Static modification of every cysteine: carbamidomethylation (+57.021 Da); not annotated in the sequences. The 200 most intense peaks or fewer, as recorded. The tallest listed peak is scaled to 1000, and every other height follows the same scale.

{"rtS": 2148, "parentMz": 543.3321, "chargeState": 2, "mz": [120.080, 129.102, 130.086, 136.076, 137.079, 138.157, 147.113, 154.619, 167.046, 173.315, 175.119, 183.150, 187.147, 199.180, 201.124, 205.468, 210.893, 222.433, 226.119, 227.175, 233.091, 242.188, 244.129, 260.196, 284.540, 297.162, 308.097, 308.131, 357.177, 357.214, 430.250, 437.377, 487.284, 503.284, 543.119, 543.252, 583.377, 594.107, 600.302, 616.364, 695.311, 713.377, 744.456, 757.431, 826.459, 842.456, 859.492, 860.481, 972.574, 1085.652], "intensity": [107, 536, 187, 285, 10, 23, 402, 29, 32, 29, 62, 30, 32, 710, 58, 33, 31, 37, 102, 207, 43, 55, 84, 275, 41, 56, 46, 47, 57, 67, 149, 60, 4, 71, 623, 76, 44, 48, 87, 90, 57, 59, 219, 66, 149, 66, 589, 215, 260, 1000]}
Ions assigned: precursor 1085.652, a2 199.180, y7 859.492, y1-H2O 129.102, y1 147.113, y2 260.196, y8 972.574, y6 744.456, b2 227.175, y1-NH3 130.086, b7 826.459, y7²⁺ 430.250, y5 616.364, int. DK 244.129, y4 503.284, int. LDK 357.214, y7-NH3 842.456, int. INE 357.177, y2-H2O 242.188, b5 583.377
Sequence: LLDKINEIK
ID confidence: very high
Could also be: nothing close
PTMs: none | Elemental formula: C49H88N12O15 | Source protein: Merozoite surface protein 1 (MSP1, Q8I0U8) | Location: 333-341 | Measured neutral mass: 1084.650 Da

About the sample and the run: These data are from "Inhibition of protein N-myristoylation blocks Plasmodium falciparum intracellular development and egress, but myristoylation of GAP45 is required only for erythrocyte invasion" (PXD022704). Sampled organism(s): Plasmodium falciparum 3D7. Sample details: strain: 3D7; material: schizont-stage parasites (saponin-lysed infected erythrocytes); treatment: vehicle (DMSO); time: 11 hours labelling, 34 to 45 hours post-invasion; medium: RPMI 1640 with Albumax II; extract: YnMyr-labelled proteins, neutravidin enriched. Proteins were cut into peptides with trypsin. The peptides were measured on Q Exactive.